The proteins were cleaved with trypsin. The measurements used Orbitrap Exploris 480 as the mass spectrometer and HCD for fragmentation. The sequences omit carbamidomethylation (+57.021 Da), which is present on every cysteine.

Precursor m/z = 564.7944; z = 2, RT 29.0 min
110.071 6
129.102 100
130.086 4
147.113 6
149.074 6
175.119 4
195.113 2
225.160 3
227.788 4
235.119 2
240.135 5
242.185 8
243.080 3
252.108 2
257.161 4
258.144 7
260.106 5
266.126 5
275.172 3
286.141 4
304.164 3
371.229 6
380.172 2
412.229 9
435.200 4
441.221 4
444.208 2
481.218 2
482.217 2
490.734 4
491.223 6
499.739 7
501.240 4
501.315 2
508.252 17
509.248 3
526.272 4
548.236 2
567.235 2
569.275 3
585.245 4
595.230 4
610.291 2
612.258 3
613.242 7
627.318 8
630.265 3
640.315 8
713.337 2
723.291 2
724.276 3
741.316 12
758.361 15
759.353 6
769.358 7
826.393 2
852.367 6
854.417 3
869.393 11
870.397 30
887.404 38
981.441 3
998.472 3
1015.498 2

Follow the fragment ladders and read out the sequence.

Converting the precursor at m/z 564.7944 (2+) to neutral mass gives 1127.574 Da.

y series from the C-terminal end, starting value H2O + H+ (19.018):
y1 147.113: +128.095 = K
y2 275.172: +128.059 = Q
y3 412.229: +137.057 = H
y4 526.272: +114.043 = N
y5 627.318: +101.046 = T
y6 758.361: +131.043 = M
y7 887.404: +129.043 = E
y8 1015.498: +128.094 = K
From the last y ion to the intact peptide (MH+): 113.08 = L/I

b series, reading in from the N-terminus, initial value a proton (1.007):
b2 242.185: +241.178 = a mass that would fit K + L/I
b3 371.229: +129.044 = E
b ion 854.417: +483.188 = an unassigned stretch
Taking water and the last b ion from MH+ leaves 256.15 = a mass that would fit K + Q

The peptide matched here is LKEMTNHQK; its mass is calculated as 1127.576 Da. The mass differences alone cannot distinguish L from I.

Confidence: 0.99
Fragment annotation:
ion	m/z
Imm-H	110.071
y1-18	129.102
y1-17	130.086
y1	147.113
b2-17	225.160
b2	242.185
y2-18	257.161
y2-17	258.144
y2	275.172
b3	371.229
y3	412.229
y7-18^2+	435.200
y7^2+	444.208
internal TNHQ	481.218
y8-17^2+	499.739
y8^2+	508.252
y4-17	509.248
y4	526.272
y5-17	610.291
y5	627.318
y6	758.361
b7	854.417
y7-18	869.393
y7	887.404
y8-17	998.472
y8	1015.498
Another precursor seems to contribute: MQTEAQHER/2 at m/z 565.26, with y1 175.119, b2 260.106, y2 304.164, y3 441.221, y4 569.275, y5 640.315, y6 769.358